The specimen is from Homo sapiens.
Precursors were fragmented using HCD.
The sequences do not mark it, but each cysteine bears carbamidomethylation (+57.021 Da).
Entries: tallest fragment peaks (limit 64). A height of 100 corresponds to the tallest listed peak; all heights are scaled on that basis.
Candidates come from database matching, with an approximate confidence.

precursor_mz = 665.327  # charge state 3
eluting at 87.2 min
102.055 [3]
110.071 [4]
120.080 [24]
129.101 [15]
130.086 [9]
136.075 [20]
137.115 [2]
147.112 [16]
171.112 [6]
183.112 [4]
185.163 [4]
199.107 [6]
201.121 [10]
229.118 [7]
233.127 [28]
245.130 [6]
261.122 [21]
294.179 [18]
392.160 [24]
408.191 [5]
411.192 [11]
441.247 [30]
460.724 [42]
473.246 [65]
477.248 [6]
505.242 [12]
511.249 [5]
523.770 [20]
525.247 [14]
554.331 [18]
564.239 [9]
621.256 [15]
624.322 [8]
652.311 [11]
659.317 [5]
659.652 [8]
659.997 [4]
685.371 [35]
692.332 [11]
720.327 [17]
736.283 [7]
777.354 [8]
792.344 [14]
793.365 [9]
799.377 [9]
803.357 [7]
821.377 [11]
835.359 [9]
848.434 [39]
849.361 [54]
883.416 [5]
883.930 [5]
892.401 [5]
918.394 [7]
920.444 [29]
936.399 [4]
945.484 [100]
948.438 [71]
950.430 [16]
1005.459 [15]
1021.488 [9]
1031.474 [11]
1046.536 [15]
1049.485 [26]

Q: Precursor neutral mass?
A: (m/z − 1.00728) × 3 = 1992.959 Da.

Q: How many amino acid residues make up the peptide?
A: The peptide is 16 residues long.

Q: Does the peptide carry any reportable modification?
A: No, there is none to report.

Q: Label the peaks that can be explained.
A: 147.112 is y1+, 294.179 is y2+, 441.247 is y3+, 554.331 is y4+, 685.371 is y5+, 848.434 is y6+, 945.484 is y7+, 473.246 is y7++, 1046.536 is y8+, 523.770 is y8++, 229.118 is b2+, 792.344 is b6+, 948.438 is b8+, 1049.485 is b9+, 525.247 is b9++, 129.101 is y1-H2O+, 130.086 is y1-NH3+, 1031.474 is b9-H2O+, 201.121 is a2+, 920.444 is a8+, 1021.488 is a9+, 659.317 is p-H2O+++, 659.652 is p-NH3+++, 171.112 is TP-CO internal, 199.107 is TP internal, 233.127 is PY-CO internal, 245.130 is MI internal, 261.122 is PY internal, 392.160 is PYM internal, 408.191 is YMI internal, 505.242 is PYMI internal, 564.239 is DYRE internal, 652.311 is PYMIF internal, 799.377 is PYMIFF internal, 102.055 is immonium E, 120.080 is immonium F, 136.075 is immonium Y

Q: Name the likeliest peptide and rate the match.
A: {"LDYREDGVTPYMIFFK": 0.99}

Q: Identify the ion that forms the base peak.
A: The signal at m/z 945.484 corresponds to y7+, namely the last 7 residues (PYMIFFK), charge 1+.

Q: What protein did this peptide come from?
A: Translationally-controlled tumor protein (TPT1, P13693), residues 149 to 164.